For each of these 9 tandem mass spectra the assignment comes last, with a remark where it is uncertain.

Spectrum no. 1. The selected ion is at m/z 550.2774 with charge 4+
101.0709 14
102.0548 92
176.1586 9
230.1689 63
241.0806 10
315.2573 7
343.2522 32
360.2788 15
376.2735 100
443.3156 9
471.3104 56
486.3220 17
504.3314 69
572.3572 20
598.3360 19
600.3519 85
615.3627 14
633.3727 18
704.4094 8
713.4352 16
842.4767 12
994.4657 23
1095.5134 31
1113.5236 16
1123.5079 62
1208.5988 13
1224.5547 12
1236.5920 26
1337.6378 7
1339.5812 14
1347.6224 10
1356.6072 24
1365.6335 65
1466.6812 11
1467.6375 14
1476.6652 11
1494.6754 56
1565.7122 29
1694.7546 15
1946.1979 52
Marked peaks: 376.2735 -> y1 +K[+229.1629], 504.3314 -> y2 +Q, 633.3727 -> y3 +E, 704.4094 -> y4 +A, 1356.6072 -> y9, 343.2522 -> b1 +[+229.1629]-L, 471.3104 -> b2 +Q, 600.3519 -> b3 +E, 713.4352 -> b4 +L, 842.4767 -> b5 +E, 1123.5079 -> b7 +NE[+37.9469], 1236.5920 -> b8 +L, 1365.6335 -> b9 +E, 1494.6754 -> b10 +E, 1565.7122 -> b11 +A, 1694.7546 -> b12 +E, 486.3220 -> y2-H2O, 615.3627 -> y3-H2O, 1224.5547 -> y8-H2O, 1339.5812 -> y9-NH3, 1467.6375 -> y10-H2O, 1347.6224 -> b9-H2O, 1476.6652 -> b10-H2O, 315.2573 -> a1, 443.3156 -> a2, 572.3572 -> a3, 1095.5134 -> a7, 1208.5988 -> a8, 1337.6378 -> a9, 1466.6812 -> a10, 101.0709 -> immonium Q, 102.0548 -> immonium E, 230.1689 -> intact tag
Leading candidate: [+229.1629]-LQELENELEEAEQK[+229.1629] plus a calcium ion in place of two protons (+37.947 Da), site not determined - 90%
Protein match: Tropomyosin (NEMVEDRAFT_v1g237239, Q6S5G5); Observed mass: 2197.080 Da

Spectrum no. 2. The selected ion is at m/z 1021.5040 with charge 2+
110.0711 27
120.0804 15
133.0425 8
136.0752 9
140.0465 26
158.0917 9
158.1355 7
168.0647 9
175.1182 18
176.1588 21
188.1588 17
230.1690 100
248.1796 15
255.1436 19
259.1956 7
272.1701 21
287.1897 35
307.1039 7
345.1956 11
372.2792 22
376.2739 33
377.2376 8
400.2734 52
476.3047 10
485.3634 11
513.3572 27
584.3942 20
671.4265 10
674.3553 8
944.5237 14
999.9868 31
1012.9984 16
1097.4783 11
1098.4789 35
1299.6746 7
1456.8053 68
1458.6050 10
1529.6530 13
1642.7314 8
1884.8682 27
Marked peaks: 175.1182 -> y1 +R, 272.1701 -> y2 +P, 1097.4783 -> y9, 287.1897 -> b1 +[+229.1629]-G, 400.2734 -> b2 +L, 513.3572 -> b3 +L, 584.3942 -> b4 +A, 671.4265 -> b5 +S, 944.5237 -> b8 +TGD, 158.0917 -> y1-NH3, 255.1436 -> y2-NH3, 259.1956 -> a1, 372.2792 -> a2, 485.3634 -> a3, 120.0804 -> immonium F, 133.0425 -> immonium C(cam), 230.1690 -> intact tag, 1098.4789 -> y9 isotope
Leading candidate: [+229.1629]-GLLASTGDGSC[+57.0215]FSWTPR with an M+1 precursor - 99%
Mods: a TMT 6/10/11-plex tag on the N-terminus and carbamidomethylation on C11; Formula: C86[13C]4H138N23[15N]O28S; Theoretical neutral mass: 2039.9938 Da; Bond coverage: 8 of 16; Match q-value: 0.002; Protein match: Proteasomal ATPase-associated factor 1 (NEMVEDRAFT_v1g88941, A7RPH0); Observed mass: 2040.993 Da (M+1 peak); Stretches of unproven order: T6-D8, G9-T15

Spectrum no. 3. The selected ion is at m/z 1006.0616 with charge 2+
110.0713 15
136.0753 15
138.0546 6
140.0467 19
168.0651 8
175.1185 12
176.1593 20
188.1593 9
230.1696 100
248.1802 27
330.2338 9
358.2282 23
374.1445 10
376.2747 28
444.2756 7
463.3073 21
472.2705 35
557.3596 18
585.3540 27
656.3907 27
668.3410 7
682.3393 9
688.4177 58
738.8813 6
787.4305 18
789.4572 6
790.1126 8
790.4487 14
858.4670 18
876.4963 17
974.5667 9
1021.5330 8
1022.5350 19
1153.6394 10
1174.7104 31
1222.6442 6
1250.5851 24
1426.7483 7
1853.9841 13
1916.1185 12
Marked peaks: 376.2747 -> y1 +K[+229.1629], 463.3073 -> y2 +S, 688.4177 -> y4 +PQ, 789.4572 -> y5 +T, 876.4963 -> y6 +S, 358.2282 -> b1 +[+229.1629]-Q, 472.2705 -> b2 +N, 585.3540 -> b3 +I, 656.3907 -> b4 +A, 787.4305 -> b5 +M, 858.4670 -> b6 +A, 1021.5330 -> b7 +Y, 330.2338 -> a1, 444.2756 -> a2, 557.3596 -> a3, 136.0753 -> immonium Y, 230.1696 -> intact tag, 1022.5350 -> b7 isotope
Leading candidate: [+229.1629]-QNIAMAYISTPQSK[+229.1629] with an M+1 precursor - 99%
Mods: a TMT 6/10/11-plex tag on the N-terminus and a TMT 6/10/11-plex tag on K14; Formula: C83[13C]8H150N20[15N]2O26S; Theoretical neutral mass: 2009.1021 Da; Bond coverage: 12 of 13; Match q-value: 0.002; Protein match: Aminomethyltransferase (NEMVEDRAFT_v1g137645, A7SY95); Observed mass: 2010.109 Da (M+1 peak); Stretches of unproven order: P11-Q12

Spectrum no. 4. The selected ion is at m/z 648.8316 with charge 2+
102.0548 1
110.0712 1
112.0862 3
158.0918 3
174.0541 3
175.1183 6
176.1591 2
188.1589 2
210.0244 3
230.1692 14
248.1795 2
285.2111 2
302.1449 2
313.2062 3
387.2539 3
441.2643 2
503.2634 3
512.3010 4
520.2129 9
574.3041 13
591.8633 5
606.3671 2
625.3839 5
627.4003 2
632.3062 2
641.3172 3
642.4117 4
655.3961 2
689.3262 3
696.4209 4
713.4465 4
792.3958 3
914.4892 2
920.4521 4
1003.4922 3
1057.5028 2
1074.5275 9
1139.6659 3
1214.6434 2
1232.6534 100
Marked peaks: 175.1183 -> y1 +R, 792.3958 -> y7, 920.4521 -> y8 +Q, 158.0918 -> y1-NH3, 302.1449 -> y3-NH3, 520.2129 -> y4-NH3, 441.2643 -> b2-CH4SO, 512.3010 -> b3-CH4SO, 625.3839 -> b4-CH4SO, 696.4209 -> b5-CH4SO, 914.4892 -> b6-CH4SO, 112.0862 -> immonium R-NH3, 230.1692 -> intact tag
Leading candidate: [+229.1629]-M[+15.9949]QALAW[+31.9898]SGR - 40%
Observed mass: 1295.649 Da

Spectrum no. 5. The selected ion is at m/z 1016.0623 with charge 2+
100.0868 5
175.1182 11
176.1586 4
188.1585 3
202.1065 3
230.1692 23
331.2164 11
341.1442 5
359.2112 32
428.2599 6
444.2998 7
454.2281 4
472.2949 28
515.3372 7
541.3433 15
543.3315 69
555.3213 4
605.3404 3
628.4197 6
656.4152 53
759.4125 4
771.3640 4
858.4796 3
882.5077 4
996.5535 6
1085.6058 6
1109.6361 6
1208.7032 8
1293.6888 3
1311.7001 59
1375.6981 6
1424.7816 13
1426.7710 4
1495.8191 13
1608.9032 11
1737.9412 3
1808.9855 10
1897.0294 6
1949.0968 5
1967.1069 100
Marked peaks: 175.1182 -> y1 +R, 605.3404 -> y5, 1375.6981 -> y11, 359.2112 -> b1 +[+229.1629]-E, 472.2949 -> b2 +L, 543.3315 -> b3 +A, 656.4152 -> b4 +L, 882.5077 -> b6 +PE, 996.5535 -> b7 +N, 1109.6361 -> b8 +L, 1208.7032 -> b9 +V, 1426.7710 -> b10 +W[+31.9898], 428.2599 -> y4-CH4SO, 541.3433 -> y5-CH4SO, 759.4125 -> y6-CH4SO, 858.4796 -> y7-CH4SO, 1085.6058 -> y9-CH4SO, 1311.7001 -> y11-CH4SO, 1424.7816 -> y12-CH4SO, 1495.8191 -> y13-CH4SO, 1608.9032 -> y14-CH4SO, 331.2164 -> a1, 444.2998 -> a2, 515.3372 -> a3, 628.4197 -> a4, 341.1442 -> PEN internal, 454.2281 -> LPEN internal, 771.3640 -> PENLVW[+31.9898] internal, 230.1692 -> intact tag
Leading candidate: [+229.1629]-ELALPENLVW[+31.9898]IGLM[+15.9949]R - 90%
Mods: a TMT 6/10/11-plex tag on the N-terminus, dioxidation on W10 and oxidation on M14; Formula: C89[13C]4H152N21[15N]O26S; Theoretical neutral mass: 2030.1073 Da; Bond coverage: 10 of 14; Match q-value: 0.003; Protein match: C-type lectin domain-containing protein (NEMVEDRAFT_v1g66344, A7RGE2); Observed mass: 2030.110 Da; Stretches of unproven order: P5-E6, I11-M14

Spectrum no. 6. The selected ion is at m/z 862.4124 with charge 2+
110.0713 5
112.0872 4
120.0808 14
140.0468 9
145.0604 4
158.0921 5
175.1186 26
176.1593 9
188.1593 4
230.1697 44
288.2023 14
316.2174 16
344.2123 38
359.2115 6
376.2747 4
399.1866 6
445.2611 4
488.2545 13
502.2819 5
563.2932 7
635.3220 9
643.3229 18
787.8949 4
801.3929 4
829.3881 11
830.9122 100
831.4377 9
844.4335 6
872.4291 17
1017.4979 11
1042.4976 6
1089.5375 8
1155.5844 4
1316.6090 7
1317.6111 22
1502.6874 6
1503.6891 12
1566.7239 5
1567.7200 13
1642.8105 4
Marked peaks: 175.1186 -> y1 +R, 288.2023 -> y2 +L, 344.2123 -> b1 +[+229.1629]-N, 643.3229 -> b4 +PSN[+0.9840], 829.3881 -> b6 +GE, 158.0921 -> y1-NH3, 831.4377 -> y7-CH4SO, 1017.4979 -> y9-CH4SO, 1316.6090 -> y12-CH4SO, 316.2174 -> a1, 801.3929 -> a6, 112.0872 -> immonium R-NH3, 120.0808 -> immonium F, 230.1697 -> intact tag
Leading candidate: [+229.1629]-NPSN[+0.9840]GEPM[+15.9949]SFELR - 65%; else [+229.1629]-NPSN[+0.9840]GEP[+15.9949]MSFELR - 15%
Positional isomers that this scan does not fully resolve.
Observed mass: 1722.810 Da

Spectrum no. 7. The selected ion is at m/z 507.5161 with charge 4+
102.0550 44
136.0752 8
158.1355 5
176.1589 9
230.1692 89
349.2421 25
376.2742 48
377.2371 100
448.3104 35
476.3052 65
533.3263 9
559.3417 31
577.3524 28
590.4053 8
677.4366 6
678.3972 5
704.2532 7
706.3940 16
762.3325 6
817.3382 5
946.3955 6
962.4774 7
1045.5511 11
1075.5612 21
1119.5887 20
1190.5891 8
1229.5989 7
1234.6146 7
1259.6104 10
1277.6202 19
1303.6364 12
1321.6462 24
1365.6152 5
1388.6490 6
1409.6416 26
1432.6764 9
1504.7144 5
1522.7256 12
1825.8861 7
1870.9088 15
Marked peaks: 376.2742 -> y1 +K[+229.1629], 590.4053 -> y3 +LT, 677.4366 -> y4 +S, 1234.6146 -> y8, 1321.6462 -> y9 +S, 377.2371 -> b1 +[+229.1629]-F, 476.3052 -> b2 +V, 577.3524 -> b3 +T, 706.3940 -> b4 +E, 946.3955 -> b6 +SD[+37.9469], 1303.6364 -> y9-H2O, 1432.6764 -> y10-H2O, 559.3417 -> b3-H2O, 349.2421 -> a1, 448.3104 -> a2, 678.3972 -> a4, 102.0550 -> immonium E, 136.0752 -> immonium Y, 230.1692 -> intact tag
Leading candidate: [+229.1629]-FVTESDLYQSLTK[+229.1629], carrying a calcium ion in place of two protons (+37.947 Da) at an undetermined site - 90%
Protein match: EF-hand domain-containing protein (NEMVEDRAFT_v1g153193, A8DV03); Observed mass: 2026.035 Da

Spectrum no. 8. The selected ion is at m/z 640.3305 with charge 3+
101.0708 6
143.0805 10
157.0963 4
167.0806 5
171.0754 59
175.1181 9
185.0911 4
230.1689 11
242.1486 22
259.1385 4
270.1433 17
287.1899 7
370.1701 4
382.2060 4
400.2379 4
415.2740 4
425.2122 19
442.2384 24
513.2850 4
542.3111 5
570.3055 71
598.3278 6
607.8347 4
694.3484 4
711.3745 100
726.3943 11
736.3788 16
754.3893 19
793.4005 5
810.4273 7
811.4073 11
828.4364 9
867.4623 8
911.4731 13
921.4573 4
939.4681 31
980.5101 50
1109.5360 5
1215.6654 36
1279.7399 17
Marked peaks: 175.1181 -> y1 +R, 442.2384 -> y4 +P[+15.9949]GP, 598.3278 -> y6 +GV, 711.3745 -> y7 +P[+15.9949], 867.4623 -> y9 +GV, 980.5101 -> y10 +P[+15.9949], 287.1899 -> b1 +[+229.1629]-G, 400.2379 -> b2 +P[+15.9949], 513.2850 -> b3 +P[+15.9949], 570.3055 -> b4 +G, 754.3893 -> b6 +PS, 811.4073 -> b7 +G, 939.4681 -> b8 +Q, 1109.5360 -> b10 +P[+15.9949]G, 425.2122 -> y4-NH3, 694.3484 -> y7-NH3, 736.3788 -> b6-H2O, 793.4005 -> b7-H2O, 921.4573 -> b8-H2O, 542.3111 -> a4, 726.3943 -> a6, 911.4731 -> a8, 143.0805 -> P[+15.9949]G-CO internal, 157.0963 -> GV internal, 167.0806 -> PS-H2O internal, 171.0754 -> P[+15.9949]G internal, 185.0911 -> PS internal, 270.1433 -> P[+15.9949]GV internal, 370.1701 -> PSGQ internal, 101.0708 -> immonium Q, 230.1689 -> intact tag
Leading candidate: [+229.1629]-GP[+15.9949]P[+15.9949]GPSGQP[+15.9949]GVP[+15.9949]GVP[+15.9949]GPR - 70%
Observed mass: 1917.970 Da

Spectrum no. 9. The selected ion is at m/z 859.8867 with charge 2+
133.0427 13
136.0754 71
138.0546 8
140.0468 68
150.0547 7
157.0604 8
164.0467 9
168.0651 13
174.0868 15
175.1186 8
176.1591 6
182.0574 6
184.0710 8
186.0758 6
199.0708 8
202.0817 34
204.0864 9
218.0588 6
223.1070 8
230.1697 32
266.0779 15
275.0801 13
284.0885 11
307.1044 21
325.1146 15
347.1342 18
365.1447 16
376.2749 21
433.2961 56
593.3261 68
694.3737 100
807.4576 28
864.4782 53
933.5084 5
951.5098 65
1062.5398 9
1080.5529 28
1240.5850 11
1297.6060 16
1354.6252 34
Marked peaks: 376.2749 -> y1 +K[+229.1629], 433.2961 -> y2 +G, 593.3261 -> y3 +C[+57.0215], 694.3737 -> y4 +T, 807.4576 -> y5 +L, 864.4782 -> y6 +G, 951.5098 -> y7 +S, 1080.5529 -> y8 +E, 1240.5850 -> y9 +C[+57.0215], 1297.6060 -> y10 +G, 1354.6252 -> y11 +G, 202.0817 -> b2 +NS, 365.1447 -> b3 +Y, 933.5084 -> y7-H2O, 1062.5398 -> y8-H2O, 184.0710 -> b2-H2O, 347.1342 -> b3-H2O, 174.0868 -> a2, 218.0588 -> GC[+57.0215] internal, 275.0801 -> GGC[+57.0215] internal, 133.0427 -> immonium C(cam), 136.0754 -> immonium Y, 230.1697 -> intact tag
Leading candidate: NSYGGC[+57.0215]ESGLTC[+57.0215]GK[+229.1629] - 99%
Mods: carbamidomethylation on C6, carbamidomethylation on C12 and a TMT 6/10/11-plex tag on K14; Formula: C66[13C]4H112N19[15N]O26S2; Theoretical neutral mass: 1717.7603 Da; Bond coverage: 12 of 13; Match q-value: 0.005; Protein match: Uncharacterized protein (NEMVEDRAFT_v1g214960, A7SNH9); Observed mass: 1717.759 Da; Stretches of unproven order: N1-S2

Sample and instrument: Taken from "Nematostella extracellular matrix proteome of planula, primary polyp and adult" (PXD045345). The sample was sourced from Nematostella vectensis. The peptides result from digestion with trypsin. Recorded on Q Exactive.